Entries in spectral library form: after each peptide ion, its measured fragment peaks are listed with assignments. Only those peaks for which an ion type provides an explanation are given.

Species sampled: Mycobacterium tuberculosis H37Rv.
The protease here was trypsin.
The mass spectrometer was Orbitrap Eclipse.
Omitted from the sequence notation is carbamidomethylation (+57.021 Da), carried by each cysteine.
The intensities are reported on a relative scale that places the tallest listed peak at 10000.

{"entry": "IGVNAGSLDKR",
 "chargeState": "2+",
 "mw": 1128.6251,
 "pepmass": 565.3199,
 "ms2": [[171.1127,2179,"b2"],[175.1191,4126,"y1"],[271.1398,1048,"internal GVN"],[303.2145,8863,"y2"],[342.1778,1628,"internal GVNA"],[373.7117,1209,"y7(2+)"],[430.7342,3271,"y8(2+)"],[480.2681,2131,"y9(2+)"],[508.7799,4331,"y10(2+)"],[556.8081,1245,"parent-17(2+)"],[618.3582,1519,"y5"],[675.3805,10000,"y6"],[746.4188,6183,"y7"],[843.4333,2293,"y8-17"],[860.4610,9783,"y8"],[959.5293,1075,"y9"],[999.5313,1008,"y10-17"],[1016.5518,3650,"y10"]]}
Estimated probability: 99%

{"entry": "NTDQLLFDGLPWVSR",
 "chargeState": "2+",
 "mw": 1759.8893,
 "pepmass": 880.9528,
 "ms2": [[120.0808,392,"F immonium"],[175.1185,1051,"y1"],[188.1025,799,"a2"],[198.0873,441,"b2-18"],[199.0709,560,"b2-17"],[216.0977,2329,"b2"],[244.0930,1065,"internal DQ"],[262.1512,1575,"y2"],[313.1139,450,"b3-18"],[314.0988,340,"b3-17"],[331.1255,759,"b3"],[345.1411,496,"internal TDQ"],[357.1771,942,"internal DQL"],[383.2088,375,"internal PWV"],[441.1725,519,"b4-18"],[442.1582,592,"b4-17"],[458.2243,453,"internal TDQL"],[459.1841,2120,"b4"],[544.2725,437,"a5"],[547.2982,672,"y4"],[554.2595,740,"b5-18"],[555.2458,1013,"b5-17"],[572.2679,2312,"b5"],[627.3259,549,"y5-17"],[644.3519,7378,"y5"],[667.3405,479,"b6-18"],[668.3302,808,"b6-17"],[685.3495,767,"b6"],[757.4314,562,"y6"],[814.4581,6143,"y7"],[929.4849,5005,"y8"],[1058.5436,361,"y9-18"],[1076.5511,10000,"y9"],[1189.6364,7720,"y10"],[1302.7220,2267,"y11"]]}
Estimated probability: 99%

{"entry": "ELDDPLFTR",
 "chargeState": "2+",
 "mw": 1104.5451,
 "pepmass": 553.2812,
 "ms2": [[120.0806,3464,"F immonium"],[175.1187,2015,"y1"],[183.1486,575,"internal PL-28"],[211.1443,611,"internal PL"],[215.1389,3860,"a2"],[225.1237,1168,"b2-18"],[276.1671,1373,"y2"],[317.1909,1495,"y5(2+)"],[340.1512,846,"b3-18"],[406.2105,381,"y3-17"],[423.2360,2236,"y3"],[455.1796,555,"b4-18"],[536.3223,1370,"y4"],[616.3511,415,"y5-17"],[633.3738,10000,"y5"],[748.3998,1150,"y6"],[863.4261,2275,"y7"]]}
Estimated probability: 99%

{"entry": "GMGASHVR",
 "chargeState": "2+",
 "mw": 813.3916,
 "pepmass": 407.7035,
 "ms2": [[110.0711,1876,"H immonium"],[161.0745,2355,"a2"],[175.1191,2073,"y1"],[189.0682,696,"b2"],[246.0927,1183,"b3"],[249.6438,655,"y4(2+)"],[274.1886,1169,"y2"],[313.6735,878,"y6(2+)"],[324.1658,545,"internal SHV"],[353.1577,675,"internal GASH"],[411.2471,901,"y3"],[498.2810,2959,"y4"],[569.3181,1150,"y5"],[609.3096,952,"y6-17"],[626.3392,10000,"y6"]]}
Estimated probability: 99%